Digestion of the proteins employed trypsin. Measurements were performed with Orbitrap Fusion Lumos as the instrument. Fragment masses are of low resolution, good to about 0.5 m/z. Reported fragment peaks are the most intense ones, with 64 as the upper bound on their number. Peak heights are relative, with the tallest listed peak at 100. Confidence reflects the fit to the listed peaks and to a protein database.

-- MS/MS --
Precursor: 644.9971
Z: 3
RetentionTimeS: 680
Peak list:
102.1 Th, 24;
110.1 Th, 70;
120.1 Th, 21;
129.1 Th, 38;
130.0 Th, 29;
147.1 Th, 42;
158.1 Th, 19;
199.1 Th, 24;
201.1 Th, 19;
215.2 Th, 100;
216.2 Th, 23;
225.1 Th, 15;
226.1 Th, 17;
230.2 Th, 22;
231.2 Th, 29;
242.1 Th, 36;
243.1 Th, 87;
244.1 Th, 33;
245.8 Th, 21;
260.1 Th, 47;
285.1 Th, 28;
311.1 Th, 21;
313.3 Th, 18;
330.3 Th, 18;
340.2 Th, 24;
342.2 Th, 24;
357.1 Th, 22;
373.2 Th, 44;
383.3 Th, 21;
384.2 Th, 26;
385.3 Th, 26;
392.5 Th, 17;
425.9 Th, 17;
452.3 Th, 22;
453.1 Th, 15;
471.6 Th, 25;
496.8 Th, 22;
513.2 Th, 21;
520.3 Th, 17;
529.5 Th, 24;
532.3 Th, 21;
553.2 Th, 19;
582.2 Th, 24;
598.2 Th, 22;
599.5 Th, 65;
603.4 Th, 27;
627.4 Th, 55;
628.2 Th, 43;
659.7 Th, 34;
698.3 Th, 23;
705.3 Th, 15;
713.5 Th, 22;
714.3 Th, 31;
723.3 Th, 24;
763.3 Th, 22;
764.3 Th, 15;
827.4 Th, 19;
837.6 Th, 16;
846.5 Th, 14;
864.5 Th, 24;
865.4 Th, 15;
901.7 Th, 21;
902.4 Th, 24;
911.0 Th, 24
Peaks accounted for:
147.1,y1
260.1,y2
373.2,y3
603.4,y5
763.3,y6
864.5,y7
723.3,y12++
243.1,b2
342.2,b3
713.5,b6
357.1,b6++
129.1,y1-H2O
242.1,y2-H2O
225.1,b2-H2O
215.2,a2
110.1,immonium H
120.1,immonium F
865.4,y7 isotope
Sequence: LEVFHSVQETC(+57.02)TELLK
Estimated probability: 0.99
Mods: carbamidomethylation on C11; Monoisotopic mass: 1931.9663 Da; Error: +1.7 ppm; Share of listed intensity explained: 38%; Backbone bonds with an ion: 10 of 15; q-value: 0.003; Measured neutral mass: 1931.969 Da